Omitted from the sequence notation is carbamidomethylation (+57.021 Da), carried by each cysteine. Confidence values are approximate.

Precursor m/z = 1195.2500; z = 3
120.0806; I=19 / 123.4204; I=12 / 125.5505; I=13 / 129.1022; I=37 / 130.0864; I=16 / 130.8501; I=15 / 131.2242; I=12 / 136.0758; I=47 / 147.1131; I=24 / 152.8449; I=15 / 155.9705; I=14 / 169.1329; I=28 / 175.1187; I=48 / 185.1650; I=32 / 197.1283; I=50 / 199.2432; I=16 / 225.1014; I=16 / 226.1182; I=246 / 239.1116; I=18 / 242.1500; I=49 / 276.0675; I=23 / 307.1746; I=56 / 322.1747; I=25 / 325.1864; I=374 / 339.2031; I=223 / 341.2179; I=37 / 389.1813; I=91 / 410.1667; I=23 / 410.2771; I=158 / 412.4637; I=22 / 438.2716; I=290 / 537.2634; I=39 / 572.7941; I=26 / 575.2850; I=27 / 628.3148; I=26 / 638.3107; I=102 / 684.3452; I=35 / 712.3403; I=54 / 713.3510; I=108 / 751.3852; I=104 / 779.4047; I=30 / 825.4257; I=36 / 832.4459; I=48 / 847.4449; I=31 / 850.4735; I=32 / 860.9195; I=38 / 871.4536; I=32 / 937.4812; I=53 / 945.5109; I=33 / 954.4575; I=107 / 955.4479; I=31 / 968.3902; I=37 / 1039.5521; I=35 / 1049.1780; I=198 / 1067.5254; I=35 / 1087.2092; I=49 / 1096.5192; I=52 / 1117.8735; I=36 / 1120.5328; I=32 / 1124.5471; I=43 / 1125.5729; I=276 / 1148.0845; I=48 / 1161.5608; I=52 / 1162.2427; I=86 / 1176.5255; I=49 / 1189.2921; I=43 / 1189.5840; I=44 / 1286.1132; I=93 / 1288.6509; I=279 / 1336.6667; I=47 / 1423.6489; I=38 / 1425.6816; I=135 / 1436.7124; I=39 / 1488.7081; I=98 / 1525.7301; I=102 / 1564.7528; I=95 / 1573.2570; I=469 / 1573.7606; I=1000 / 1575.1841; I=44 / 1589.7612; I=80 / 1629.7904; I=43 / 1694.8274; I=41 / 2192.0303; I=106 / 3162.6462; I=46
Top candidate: VPQIPFGSSVHIEPYTELYHYSTSVITSSSTR at M+1 (prob. 90%)
Modified residues: none; Theoretical neutral mass: 3581.7678 Da; Matched intensity: 69%; Backbone bonds with an ion: 14 of 31; Measured neutral mass: 3582.728 Da (M+1 peak)
Explained peaks: 120.0806 imm F; 136.0758 imm Y; 169.1329 a2; 175.1187 y1; 197.1283 b2; 226.1182 int(PQ); 242.1500 int(QI); 307.1746 b3-H2O; 325.1864 b3; 339.2031 int(PQI); 389.1813 int(PFGS); 410.2771 a4; 438.2716 b4; 537.2634 y5; 575.2850 int(PFGSSV); 638.3107 y6; 713.3510 y13++; 751.3852 y7; 832.4459 y8-H2O; 850.4735 y8; 937.4812 y9; 1096.5192 y19++; 1125.5729 y11; 1148.0845 b20++; 1286.1132 y22++; 1288.6509 y12; 1425.6816 y13; 1564.7528 y28-NH3++; 1573.2570 y28++; 1573.7606 y28++ iso1; 1629.7904 y29++; 2192.0303 y19

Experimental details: Taxonomy: Homo sapiens. Sample conditions: run type: fraction series; strain: HEK293; material: cells; dose: 250 µg peptide; fraction: 06. Digestion protease: trypsin. How were the ions fragmented? By HCD.